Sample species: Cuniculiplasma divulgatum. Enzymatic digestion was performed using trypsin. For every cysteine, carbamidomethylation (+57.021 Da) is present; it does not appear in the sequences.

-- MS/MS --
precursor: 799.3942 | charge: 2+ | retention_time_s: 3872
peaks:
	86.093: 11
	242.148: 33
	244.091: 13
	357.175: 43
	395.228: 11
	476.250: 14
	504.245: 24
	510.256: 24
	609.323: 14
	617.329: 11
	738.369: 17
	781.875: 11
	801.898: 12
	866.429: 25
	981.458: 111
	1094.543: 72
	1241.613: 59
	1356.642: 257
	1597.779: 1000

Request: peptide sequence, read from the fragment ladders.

Taking the precursor at m/z 799.3942 with its charge of 2+, we get a neutral mass of 1596.774 Da.

The y series is read from the C-terminus and starts from water plus a proton (19.018):
y? 395.228: +376.210 = residues not identified by this step
y? 510.256: +115.028 = D
y? 609.323: +99.067 = V
y? 738.369: +129.046 = E
y? 866.429: +128.060 = Q
y? 981.458: +115.029 = D
y? 1094.543: +113.085 = L/I
y? 1241.613: +147.070 = F
y? 1356.642: +115.029 = D
Interval from the last y ion to the full peptide (MH+): 241.14 = possibly L/I + Q (order not shown)

b ions: N-terminus first, starting mass one proton (1.007):
b2 242.148: +241.141 = possibly L/I + Q (order not shown)
b3 357.175: +115.027 = D
b4 504.245: +147.070 = F
b5 617.329: +113.084 = L/I

So far the sequence reads [gap 241.141]DFLDQEVD[gap 376.210], with masses in place of the unread parts. L stands for leucine or isoleucine, which have the same mass.

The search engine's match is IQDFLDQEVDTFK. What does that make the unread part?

Gap 241.141 -> IQ (241.143)
Gap 376.210 -> TFK (376.211)
Calculated mass 1596.767 Da; observed 1596.774 Da.

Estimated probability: 99%
Peak identities: 242.148 is b2, 357.175 is b3, 395.228 is y3, 476.250 is a4, 504.245 is b4, 510.256 is y4, 609.323 is y5, 617.329 is b5, 738.369 is y6, 866.429 is y7, 981.458 is y8, 1094.543 is y9, 1241.613 is y10, 1356.642 is y11, 1597.779 is precursor